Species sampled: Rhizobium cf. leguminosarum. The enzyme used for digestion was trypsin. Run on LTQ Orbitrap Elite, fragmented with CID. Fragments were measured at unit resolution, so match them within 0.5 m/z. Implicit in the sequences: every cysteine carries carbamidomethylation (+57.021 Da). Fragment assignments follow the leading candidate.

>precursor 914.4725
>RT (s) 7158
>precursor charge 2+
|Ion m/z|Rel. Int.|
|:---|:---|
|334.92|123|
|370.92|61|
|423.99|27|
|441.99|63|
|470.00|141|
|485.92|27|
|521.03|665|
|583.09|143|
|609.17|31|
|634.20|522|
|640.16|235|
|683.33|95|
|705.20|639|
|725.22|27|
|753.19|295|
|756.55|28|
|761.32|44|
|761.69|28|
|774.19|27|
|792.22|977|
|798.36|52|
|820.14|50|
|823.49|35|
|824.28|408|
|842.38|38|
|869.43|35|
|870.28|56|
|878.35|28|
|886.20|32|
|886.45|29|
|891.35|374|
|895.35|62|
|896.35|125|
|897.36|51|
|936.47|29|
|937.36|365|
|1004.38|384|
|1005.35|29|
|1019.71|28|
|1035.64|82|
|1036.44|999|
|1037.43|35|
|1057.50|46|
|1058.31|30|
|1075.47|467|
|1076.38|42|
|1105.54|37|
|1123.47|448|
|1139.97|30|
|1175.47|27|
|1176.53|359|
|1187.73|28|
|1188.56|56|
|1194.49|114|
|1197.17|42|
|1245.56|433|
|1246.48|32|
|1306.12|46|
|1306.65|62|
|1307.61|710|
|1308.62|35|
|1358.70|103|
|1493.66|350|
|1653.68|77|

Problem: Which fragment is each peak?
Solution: 334.92 = y2 | 521.03 = y3 | 634.20 = y4 | 705.20 = y5 | 792.22 = y6 | 891.35 = y7 | 1004.38 = y8 | 1075.47 = y9 | 1188.56 = y10 | 1245.56 = y11 | 1358.70 = y12 | 370.92 = b4 | 470.00 = b5 | 583.09 = b6 | 640.16 = b7 | 753.19 = b8 | 824.28 = b9 | 937.36 = b10 | 1036.44 = b11 | 1123.47 = b12 | 1194.49 = b13 | 1307.61 = b14 | 1493.66 = b15 | 1653.68 = b16 | 774.19 = y6-H2O | 1057.50 = y9-H2O | 1105.54 = b12-H2O | 1176.53 = b13-H2O | 441.99 = a5 | 725.22 = a8 | 1005.35 = y8 isotope | 1037.43 = b11 isotope | 1058.31 = y9-H2O isotope | 1076.38 = y9 isotope | 1246.48 = y11 isotope | 1308.62 = b14 isotope

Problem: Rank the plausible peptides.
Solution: [-17.0265]-QGSDVIGLALVSALWCR [very strong, 99%]

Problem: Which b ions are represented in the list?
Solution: b4, b5, b6, b7, b8, b9, b10, b11, b12, b13, b14, b15 and b16.

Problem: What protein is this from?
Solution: Mannitol dehydrogenase family protein (HLI17_24945, A0A7Y2R8S6, Rhizobium laguerreae), residues 395 to 411.

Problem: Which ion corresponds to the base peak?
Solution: The identity of the m/z 1036.44 peak is b11: the first 11 residues (QGSDVIGLALV), charge 1+.

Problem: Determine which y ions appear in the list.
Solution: y2, y3, y4, y5, y6, y7, y8, y9, y10, y11 and y12.